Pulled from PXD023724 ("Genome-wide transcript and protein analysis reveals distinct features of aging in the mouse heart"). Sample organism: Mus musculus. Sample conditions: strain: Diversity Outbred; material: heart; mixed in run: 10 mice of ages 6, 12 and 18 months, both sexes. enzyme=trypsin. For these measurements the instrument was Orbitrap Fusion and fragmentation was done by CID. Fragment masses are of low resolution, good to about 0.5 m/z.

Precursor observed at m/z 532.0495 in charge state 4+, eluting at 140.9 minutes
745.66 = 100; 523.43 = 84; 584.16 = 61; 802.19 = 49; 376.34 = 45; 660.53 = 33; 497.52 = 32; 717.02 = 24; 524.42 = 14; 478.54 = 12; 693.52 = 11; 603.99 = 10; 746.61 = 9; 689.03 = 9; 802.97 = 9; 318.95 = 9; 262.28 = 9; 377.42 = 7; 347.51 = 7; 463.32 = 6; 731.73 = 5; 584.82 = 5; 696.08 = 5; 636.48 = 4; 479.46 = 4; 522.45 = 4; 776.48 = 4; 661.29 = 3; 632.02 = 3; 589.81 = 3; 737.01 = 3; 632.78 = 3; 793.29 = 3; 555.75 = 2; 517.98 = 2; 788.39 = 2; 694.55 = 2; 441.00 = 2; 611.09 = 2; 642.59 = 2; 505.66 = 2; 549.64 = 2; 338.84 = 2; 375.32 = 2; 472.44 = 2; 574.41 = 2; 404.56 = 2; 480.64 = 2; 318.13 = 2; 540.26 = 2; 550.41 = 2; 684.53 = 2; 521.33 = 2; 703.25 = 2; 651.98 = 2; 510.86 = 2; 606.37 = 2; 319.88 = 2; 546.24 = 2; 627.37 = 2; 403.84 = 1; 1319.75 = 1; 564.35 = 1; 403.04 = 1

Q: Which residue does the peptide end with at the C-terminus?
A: K, lysine.

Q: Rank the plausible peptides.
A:
1. VEADLAGHGQEVLIGLFK(+229.16) (0.99)

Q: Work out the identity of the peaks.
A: 262.28 is y(2)++, 318.95 is y(3)++, 347.51 is y(4)++, 376.34 is y(1), 377.42 is y(1) isotope, 523.43 is y(2), 524.42 is y(2) isotope, 603.99 is b(12)++, 636.48 is y(3), 660.53 is b(13)++, 693.52 is y(4), 694.55 is y(4) isotope, 717.02 is b(14)++, 745.66 is b(15)++, 802.19 is b(16)++, 1319.75 is b(13)

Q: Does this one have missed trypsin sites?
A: Zero.

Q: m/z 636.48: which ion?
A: At m/z 636.48: y(3), corresponding to the last 3 residues (LFK), charge 1+.

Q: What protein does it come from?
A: Myoglobin (Mb, P04247), residues 18 to 35.